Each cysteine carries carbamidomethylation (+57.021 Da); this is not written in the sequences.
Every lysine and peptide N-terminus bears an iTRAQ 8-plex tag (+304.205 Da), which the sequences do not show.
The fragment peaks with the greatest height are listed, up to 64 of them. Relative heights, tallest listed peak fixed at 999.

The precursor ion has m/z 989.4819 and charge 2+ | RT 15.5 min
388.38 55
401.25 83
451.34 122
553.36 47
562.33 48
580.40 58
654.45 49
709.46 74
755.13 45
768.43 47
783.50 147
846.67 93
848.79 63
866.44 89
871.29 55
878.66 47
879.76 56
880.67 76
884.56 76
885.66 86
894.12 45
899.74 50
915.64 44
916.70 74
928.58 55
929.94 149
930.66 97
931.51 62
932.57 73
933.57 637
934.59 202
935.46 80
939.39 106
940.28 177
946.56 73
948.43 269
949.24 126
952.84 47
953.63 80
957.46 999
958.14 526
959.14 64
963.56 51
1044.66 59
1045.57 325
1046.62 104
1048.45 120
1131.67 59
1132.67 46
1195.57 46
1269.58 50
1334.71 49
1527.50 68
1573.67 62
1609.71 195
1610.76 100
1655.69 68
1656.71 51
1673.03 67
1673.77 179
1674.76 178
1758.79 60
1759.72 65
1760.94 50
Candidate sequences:
1. TFTEM[Oxidation]DSHEEK: 0.99
Modified residues: oxidation on M5
Elemental formula: C70[13C]14H132N20[15N]2O30S
Share of listed intensity explained: 31%
Measured neutral mass: 1976.949 Da
Order not fixed by the main ion series: T1-F2
Labelled peaks:
388.38 55 ?
401.25 83 ?
451.34 122 y1
553.36 47 b2
562.33 48 y2-H2O
580.40 58 y2
654.45 49 b3
709.46 74 y3
755.13 45 ?
768.43 47 ?
783.50 147 b4
846.67 93 y4
848.79 63 ?
866.44 89 ?
871.29 55 ?
878.66 47 ?
879.76 56 ?
880.67 76 ?
884.56 76 ?
885.66 86 ?
894.12 45 ?
899.74 50 ?
915.64 44 y5-H2O
916.70 74 ?
928.58 55 ?
929.94 149 ?
930.66 97 b5
931.51 62 b5 isotope
932.57 73 ?
933.57 637 y5
934.59 202 y5 isotope
935.46 80 ?
939.39 106 ?
940.28 177 ?
946.56 73 ?
948.43 269 ?
949.24 126 ?
952.84 47 ?
953.63 80 ?
957.46 999 ?
958.14 526 ?
959.14 64 ?
963.56 51 ?
1044.66 59 ?
1045.57 325 b6
1046.62 104 b6 isotope
1048.45 120 y6
1131.67 59 ?
1132.67 46 ?
1195.57 46 y7
1269.58 50 b8
1334.71 49 ?
1527.50 68 ?
1573.67 62 ?
1609.71 195 ?
1610.76 100 ?
1655.69 68 ?
1656.71 51 ?
1673.03 67 ?
1673.77 179 ?
1674.76 178 ?
1758.79 60 ?
1759.72 65 ?
1760.94 50 ?

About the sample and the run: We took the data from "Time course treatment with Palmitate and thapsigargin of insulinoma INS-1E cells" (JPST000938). This sample is of Rattus rattus origin. Rat INS-1E insulinoma cells were treated with palmitate or thapsigargin over a time course (0, 4, 16, 24 h) in biological duplicate, each set labelled with iTRAQ 8-plex. The study maps the beta-cell proteome response to lipotoxicity and ER stress. Experimental condition: material: INS-1E insulinoma cells; strain: INS-1E. Digest: trypsin. MS2 spectra: CID, acquired on LTQ Orbitrap Velos. Fragment m/z values are accurate only to about 0.5.